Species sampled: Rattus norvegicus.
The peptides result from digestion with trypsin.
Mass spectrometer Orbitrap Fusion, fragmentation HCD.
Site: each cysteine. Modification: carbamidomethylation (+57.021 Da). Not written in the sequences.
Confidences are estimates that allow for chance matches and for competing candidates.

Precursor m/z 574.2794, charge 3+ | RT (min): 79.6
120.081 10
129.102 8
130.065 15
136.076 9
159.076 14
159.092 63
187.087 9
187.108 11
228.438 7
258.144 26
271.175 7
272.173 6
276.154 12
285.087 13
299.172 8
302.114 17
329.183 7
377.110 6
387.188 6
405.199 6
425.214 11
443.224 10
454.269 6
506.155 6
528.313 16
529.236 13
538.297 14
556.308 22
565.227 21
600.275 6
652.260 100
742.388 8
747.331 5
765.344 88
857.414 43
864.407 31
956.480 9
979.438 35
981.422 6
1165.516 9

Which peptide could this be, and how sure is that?
1. TGVAGGLWDVLSCEEK (confidence 0.99)

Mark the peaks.
y1-H2O at 129.102, b2 at 159.076, imm W at 159.092, b3 at 258.144, y2 at 276.154, int(AGGL) at 299.172, int(WD) at 302.114, b4 at 329.183, int(SCE) at 377.110, y3-H2O at 387.188, y3 at 405.199, b6-H2O at 425.214, b6 at 443.224, int(SCEE) at 506.155, a7 at 528.313, b7-H2O at 538.297, b7 at 556.308, y4 at 565.227, y5 at 652.260, b8 at 742.388, y6-H2O at 747.331, y6 at 765.344, b9 at 857.414, y7 at 864.407, b10 at 956.480, y8 at 979.438, y9 at 1165.516

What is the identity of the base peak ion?
m/z 652.260 is assigned as y5, that is, the last 5 residues (SCEEK), charge 1+.

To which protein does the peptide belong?
Macrophage mannose receptor 1 (Mrc1, D3ZD31), residues 612 to 627.